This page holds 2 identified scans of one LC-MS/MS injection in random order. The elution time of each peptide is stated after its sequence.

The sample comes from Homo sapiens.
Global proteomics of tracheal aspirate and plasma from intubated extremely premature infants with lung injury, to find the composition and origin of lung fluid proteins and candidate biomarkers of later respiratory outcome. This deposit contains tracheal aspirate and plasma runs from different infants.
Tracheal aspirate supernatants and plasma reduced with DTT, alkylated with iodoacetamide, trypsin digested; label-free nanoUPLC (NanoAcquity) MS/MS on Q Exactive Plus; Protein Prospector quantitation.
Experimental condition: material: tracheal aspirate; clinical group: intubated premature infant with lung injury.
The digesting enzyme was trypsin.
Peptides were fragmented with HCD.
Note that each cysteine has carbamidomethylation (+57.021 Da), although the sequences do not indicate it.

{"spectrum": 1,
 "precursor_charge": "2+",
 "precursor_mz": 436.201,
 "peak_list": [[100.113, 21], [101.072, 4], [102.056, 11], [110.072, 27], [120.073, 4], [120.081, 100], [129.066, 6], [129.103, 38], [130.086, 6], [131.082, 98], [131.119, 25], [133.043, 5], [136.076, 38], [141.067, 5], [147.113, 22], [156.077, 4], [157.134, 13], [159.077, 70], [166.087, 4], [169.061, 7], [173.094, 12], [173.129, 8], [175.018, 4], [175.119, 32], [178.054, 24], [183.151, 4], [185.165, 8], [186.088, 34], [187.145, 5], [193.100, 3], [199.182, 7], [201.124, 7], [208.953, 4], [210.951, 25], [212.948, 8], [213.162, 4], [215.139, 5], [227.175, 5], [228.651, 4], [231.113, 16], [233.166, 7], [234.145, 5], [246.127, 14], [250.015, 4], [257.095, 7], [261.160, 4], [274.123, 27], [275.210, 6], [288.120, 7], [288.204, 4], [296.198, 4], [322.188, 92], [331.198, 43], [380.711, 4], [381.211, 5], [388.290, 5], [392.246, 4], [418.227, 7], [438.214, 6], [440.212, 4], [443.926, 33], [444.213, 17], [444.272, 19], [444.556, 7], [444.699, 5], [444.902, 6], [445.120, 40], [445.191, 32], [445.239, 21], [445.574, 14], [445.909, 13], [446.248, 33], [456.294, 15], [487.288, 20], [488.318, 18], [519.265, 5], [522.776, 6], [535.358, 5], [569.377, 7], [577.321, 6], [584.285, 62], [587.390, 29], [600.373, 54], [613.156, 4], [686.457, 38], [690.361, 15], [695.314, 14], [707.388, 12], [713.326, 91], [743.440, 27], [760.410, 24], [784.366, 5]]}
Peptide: SAEFDFR
Estimated confidence: 0.95
Lower-ranked matches: n/a
Peak labels: imm E 102.056, imm F 120.081, a2 131.082, b2-H2O 141.067, b2 159.077, y1 175.119, b3 288.120, y2 322.188, y4 584.285, y5-H2O 695.314, y5 713.326, y6 784.366
Elution time: 45.9 minutes

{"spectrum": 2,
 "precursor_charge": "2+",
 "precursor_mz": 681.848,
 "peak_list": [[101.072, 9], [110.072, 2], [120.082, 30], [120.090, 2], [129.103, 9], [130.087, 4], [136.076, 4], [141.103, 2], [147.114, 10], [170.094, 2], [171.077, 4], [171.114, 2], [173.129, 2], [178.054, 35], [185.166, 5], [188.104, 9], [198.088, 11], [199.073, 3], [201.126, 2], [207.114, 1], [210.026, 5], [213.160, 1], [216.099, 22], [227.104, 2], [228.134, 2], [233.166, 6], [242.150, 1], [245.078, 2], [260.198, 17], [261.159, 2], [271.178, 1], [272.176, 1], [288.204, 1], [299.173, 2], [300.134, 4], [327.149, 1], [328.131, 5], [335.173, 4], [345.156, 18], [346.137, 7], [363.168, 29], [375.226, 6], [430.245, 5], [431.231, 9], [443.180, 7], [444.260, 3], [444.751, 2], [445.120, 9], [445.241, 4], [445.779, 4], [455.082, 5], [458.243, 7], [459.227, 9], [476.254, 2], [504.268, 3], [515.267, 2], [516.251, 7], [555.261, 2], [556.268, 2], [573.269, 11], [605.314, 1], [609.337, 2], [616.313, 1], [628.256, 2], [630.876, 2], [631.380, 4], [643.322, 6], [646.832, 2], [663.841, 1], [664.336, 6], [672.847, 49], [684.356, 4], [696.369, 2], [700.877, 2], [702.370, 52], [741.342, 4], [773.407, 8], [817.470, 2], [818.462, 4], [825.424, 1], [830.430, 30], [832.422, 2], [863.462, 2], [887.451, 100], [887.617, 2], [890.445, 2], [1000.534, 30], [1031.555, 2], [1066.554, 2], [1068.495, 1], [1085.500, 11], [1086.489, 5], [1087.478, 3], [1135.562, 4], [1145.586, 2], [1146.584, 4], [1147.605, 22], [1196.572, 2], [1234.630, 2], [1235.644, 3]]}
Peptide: QSFLGGAPTEDLK
Estimated confidence: 0.99
Lower-ranked matches: n/a
Peak labels: a1 101.072, imm F 120.082, y1-H2O 129.103, y1-NH3 130.087, y1 147.114, int. LG 171.114, a2 188.104, b2-H2O 198.088, b2-NH3 199.073, b2 216.099, int. LGG 228.134, int. FL-CO 233.166, int. ED 245.078, y2 260.198, int. FL 261.159, int. LGGA 299.173, a3 335.173, b3-H2O 345.156, b3 363.168, y3 375.226, int. PTED 443.180, b4-H2O 458.243, b4-NH3 459.227, b4 476.254, y4 504.268, b5-H2O 515.267, b5-NH3 516.251, b6-NH3 573.269, y5 605.314, b7-H2O 643.322, p-H2O++ 672.847, y6-H2O 684.356, y6 702.370, y7 773.407, y8 830.430, y9 887.451, y10 1000.534, b11-H2O 1085.500, y11 1147.605, y12 1234.630, y12 13C 1235.644
Elution time: 57.5 minutes